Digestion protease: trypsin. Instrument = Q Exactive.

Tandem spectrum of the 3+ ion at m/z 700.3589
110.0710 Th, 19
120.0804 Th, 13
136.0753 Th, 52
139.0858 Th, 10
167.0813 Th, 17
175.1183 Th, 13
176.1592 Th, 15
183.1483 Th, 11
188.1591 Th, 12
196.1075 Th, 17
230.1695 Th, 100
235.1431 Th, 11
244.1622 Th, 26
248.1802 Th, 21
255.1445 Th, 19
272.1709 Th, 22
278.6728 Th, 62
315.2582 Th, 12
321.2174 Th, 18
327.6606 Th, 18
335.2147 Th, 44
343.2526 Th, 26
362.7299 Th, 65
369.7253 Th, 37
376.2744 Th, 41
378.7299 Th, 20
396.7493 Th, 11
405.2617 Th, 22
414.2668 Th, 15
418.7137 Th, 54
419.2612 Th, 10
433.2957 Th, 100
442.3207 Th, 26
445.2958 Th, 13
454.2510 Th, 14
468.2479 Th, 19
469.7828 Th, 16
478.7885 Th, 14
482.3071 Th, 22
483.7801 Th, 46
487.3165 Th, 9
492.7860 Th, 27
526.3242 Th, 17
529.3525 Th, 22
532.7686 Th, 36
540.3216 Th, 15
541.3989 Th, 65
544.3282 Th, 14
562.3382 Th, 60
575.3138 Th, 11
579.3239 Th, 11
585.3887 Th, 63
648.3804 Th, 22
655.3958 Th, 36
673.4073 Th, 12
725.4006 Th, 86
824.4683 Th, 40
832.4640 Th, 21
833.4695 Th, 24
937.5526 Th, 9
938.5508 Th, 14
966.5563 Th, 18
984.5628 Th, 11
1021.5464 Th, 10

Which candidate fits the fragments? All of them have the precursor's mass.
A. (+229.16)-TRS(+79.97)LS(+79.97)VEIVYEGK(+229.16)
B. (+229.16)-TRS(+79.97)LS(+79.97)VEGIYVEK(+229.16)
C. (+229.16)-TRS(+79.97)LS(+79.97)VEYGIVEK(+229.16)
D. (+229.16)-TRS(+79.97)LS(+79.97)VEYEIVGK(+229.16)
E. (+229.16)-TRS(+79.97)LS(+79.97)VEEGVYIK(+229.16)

Choice A, (+229.16)-TRS(+79.97)LS(+79.97)VEIVYEGK(+229.16). b and y ion matches: 9 for A, 5 for B, 5 for C, 6 for D and 5 for E.

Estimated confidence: 99%
Assignments:
| m/z | ion |
|---|---|
| 136.0753 | Y immonium |
| 230.1695 | intact tag |
| 244.1622 | b2++ |
| 278.6728 | b3-H3PO4++ |
| 327.6606 | b3++ |
| 335.2147 | b4-H3PO4++ |
| 376.2744 | y1 |
| 418.7137 | b5-H3PO4++ |
| 433.2957 | y2 |
| 468.2479 | b6-H3PO4++ |
| 487.3165 | b2 |
| 532.7686 | b7-H3PO4++ |
| 544.3282 | y3-H2O |
| 562.3382 | y3 |
| 725.4006 | y4 |
| 824.4683 | y5 |
| 937.5526 | y6 |